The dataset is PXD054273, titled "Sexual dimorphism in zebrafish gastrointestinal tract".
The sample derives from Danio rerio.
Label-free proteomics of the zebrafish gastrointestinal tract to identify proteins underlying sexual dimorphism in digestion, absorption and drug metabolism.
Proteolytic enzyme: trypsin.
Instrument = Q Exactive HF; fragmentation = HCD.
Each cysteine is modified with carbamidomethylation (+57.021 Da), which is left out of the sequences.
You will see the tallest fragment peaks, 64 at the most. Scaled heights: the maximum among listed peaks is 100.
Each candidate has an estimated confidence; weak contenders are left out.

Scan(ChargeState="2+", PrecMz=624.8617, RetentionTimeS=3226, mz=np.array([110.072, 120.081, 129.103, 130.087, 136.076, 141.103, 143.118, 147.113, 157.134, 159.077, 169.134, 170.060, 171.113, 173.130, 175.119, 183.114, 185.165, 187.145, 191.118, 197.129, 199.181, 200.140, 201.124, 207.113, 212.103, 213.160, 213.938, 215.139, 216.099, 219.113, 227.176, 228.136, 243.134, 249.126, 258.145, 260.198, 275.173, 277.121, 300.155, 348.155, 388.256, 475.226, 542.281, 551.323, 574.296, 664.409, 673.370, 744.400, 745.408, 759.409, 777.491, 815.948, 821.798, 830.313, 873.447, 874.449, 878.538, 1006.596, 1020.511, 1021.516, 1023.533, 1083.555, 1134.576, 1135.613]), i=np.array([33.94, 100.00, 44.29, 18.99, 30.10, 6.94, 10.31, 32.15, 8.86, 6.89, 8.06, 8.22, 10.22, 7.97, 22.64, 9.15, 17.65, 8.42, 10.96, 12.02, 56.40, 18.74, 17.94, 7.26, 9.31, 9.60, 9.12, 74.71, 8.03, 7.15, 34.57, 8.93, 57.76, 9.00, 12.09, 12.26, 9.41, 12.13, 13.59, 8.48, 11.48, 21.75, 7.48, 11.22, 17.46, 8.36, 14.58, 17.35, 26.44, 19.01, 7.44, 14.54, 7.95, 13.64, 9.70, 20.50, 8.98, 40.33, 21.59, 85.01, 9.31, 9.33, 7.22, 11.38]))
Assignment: IEGATLLYIQK
P(correct): 99%
Modified residues: none
Elemental formula: C58H97N13O17
Theoretical neutral mass: 1247.7125 Da
Error: -3.0 ppm
Intensity explained: 31%
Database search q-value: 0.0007
Protein: Exocyst complex component 8 (exoc8, A4IG64)
Residues the ladder does not order: I1-E2
Peak labels: 147.11 y1; 275.17 y2; 388.26 y3; 551.32 y4; 664.41 y5; 777.49 y6; 878.54 y7; 1006.60 y9; 243.13 b2; 300.16 b3; 129.10 y1-H2O; 130.09 y1-NH3; 258.15 y2-NH3; 215.14 a2; 136.08 immonium Y
Further peaks fit a co-eluting peptide: IIFEAVVGNER (2+, m/z 623.84): 175.12 y1; 227.18 b2; 475.23 y4; 574.30 y5; 673.37 y6; 744.40 y7; 873.45 y8; 1020.51 y9